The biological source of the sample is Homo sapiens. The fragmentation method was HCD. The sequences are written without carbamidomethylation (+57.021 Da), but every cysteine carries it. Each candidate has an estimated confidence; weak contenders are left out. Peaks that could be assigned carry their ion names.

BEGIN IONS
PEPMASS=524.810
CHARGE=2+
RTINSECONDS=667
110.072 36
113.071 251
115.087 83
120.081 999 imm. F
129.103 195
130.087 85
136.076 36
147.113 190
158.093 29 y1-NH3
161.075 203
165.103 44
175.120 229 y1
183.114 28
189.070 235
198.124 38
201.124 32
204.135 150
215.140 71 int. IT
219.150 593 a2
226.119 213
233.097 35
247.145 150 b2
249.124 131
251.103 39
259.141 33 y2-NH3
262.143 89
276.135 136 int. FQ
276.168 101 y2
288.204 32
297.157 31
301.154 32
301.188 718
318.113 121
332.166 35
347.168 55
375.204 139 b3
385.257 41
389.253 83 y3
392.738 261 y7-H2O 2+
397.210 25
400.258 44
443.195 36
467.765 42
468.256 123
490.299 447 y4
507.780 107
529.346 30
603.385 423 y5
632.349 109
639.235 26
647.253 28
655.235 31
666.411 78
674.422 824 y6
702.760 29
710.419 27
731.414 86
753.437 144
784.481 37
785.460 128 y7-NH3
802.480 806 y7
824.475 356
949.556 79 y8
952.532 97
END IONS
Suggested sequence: VFQAITLTR (good)
Formula: C48H81N13O13
Calculated mass: 1047.6077 Da
Matched intensity: 54%
Backbone bonds with an ion: 8 of 8
Species: Homo sapiens